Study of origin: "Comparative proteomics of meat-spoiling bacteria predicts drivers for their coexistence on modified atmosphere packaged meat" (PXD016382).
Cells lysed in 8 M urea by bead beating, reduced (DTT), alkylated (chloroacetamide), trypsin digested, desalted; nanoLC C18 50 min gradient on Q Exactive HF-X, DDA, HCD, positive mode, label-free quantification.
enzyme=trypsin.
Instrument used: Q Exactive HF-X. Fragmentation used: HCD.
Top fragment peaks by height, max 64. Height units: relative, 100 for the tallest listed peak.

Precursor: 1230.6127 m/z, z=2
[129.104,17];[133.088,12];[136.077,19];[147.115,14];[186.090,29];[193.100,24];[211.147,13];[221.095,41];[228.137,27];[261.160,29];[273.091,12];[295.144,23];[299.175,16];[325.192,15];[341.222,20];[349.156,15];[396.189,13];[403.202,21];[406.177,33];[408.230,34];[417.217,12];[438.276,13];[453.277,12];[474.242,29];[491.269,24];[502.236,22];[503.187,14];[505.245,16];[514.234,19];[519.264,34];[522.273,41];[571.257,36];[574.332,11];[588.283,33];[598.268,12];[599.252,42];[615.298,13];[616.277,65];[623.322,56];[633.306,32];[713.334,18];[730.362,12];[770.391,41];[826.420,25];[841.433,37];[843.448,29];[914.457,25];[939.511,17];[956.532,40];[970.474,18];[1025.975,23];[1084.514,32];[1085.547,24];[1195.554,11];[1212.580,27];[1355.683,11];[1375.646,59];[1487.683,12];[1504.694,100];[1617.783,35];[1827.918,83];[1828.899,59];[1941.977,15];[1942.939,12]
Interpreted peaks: y1 +K (147.115), y2 +N (261.160), y3 +F (408.230), y4 +N (522.273), y5 +T (623.322), y6 +F (770.391), y7 +A (841.433), y8 +E (970.474), y9 +N (1084.514), y10 +Q (1212.580), y11 +Y (1375.646), y12 +E (1504.694), y13 +I (1617.783), y15 +PL (1827.918), y15(2+) (914.457), y16 +N (1941.977), b2 +GY (221.095), b4 +GQ (406.177), b5 +L (519.264), b6 +N (633.306), b7 +P (730.362), b8 +L (843.448), b9 +I (956.532), y1-H2O (129.104), y4-NH3 (505.245), y10-NH3 (1195.554), b5-NH3 (502.236), b6-H2O (615.298), b6-NH3 (616.277), b7-NH3 (713.334), b8-NH3 (826.420), b9-NH3 (939.511), a2 (193.100), a5 (491.269), int(GQ) (186.090), int(PL) (211.147), int(LN) (228.137), int(GQL) (299.175), int(LNP) (325.192), int(YGQ) (349.156), int(LNPL) (438.276), int(PLIE) (453.277), Imm-Y (136.077)
Assignment: GYGQLNPLIEYQNEAFTNFNK
Reliability: confident
Lower-ranked matches: n/a
Chemical formula: C112H162N28O35
Calculated mass: 2459.1757 Da
Error: +14.3 ppm
Share of listed intensity explained: 74%
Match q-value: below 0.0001
Order not shown by the fragments: G1-Y2, G3-Q4